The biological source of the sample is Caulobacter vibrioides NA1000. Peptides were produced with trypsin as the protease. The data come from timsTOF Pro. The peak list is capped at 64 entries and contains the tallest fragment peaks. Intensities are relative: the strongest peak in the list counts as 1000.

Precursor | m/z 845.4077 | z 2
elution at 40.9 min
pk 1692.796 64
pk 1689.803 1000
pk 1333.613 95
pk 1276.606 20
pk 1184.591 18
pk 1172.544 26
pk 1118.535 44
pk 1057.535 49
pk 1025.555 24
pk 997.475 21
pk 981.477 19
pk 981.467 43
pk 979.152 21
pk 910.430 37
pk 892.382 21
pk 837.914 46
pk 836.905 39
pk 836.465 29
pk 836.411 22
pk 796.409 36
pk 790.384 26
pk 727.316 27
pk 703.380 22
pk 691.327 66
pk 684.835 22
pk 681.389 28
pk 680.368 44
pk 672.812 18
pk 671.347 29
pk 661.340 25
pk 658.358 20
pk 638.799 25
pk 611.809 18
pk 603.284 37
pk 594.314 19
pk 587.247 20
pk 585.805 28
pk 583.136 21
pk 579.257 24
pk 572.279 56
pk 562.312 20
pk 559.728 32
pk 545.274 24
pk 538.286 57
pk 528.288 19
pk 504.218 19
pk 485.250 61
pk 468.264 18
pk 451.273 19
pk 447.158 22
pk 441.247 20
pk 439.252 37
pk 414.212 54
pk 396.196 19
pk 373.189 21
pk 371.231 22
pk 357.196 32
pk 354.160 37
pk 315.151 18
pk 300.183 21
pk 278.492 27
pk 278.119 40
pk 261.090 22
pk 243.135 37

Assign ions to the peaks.
357.196 [b3], 396.196 [b4-H2O], 414.212 [b4], 451.273 [y3], 485.250 [b5], 572.279 [b6], 603.284 [y10++], 638.799 [y11++], 680.368 [y5], 691.327 [b7-H2O], 836.411 [p-H2O++], 836.905 [p-NH3++], 910.430 [y7], 981.467 [y8], 1118.535 [y9], 1276.606 [y11], 1333.613 [y12], 1689.803 [p]

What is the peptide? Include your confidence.
GIWGASHADDTQYLR [strong, 90%]

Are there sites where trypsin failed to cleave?
There are none.

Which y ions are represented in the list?
y3, y5, y7, y8, y9, y10, y11 and y12.

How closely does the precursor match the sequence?
The computed m/z is 845.4026; the error is therefore +6.0 ppm.

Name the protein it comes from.
Two-component response regulator kdpE (kdpE, A0A0H3C8M3), residues 183 to 197.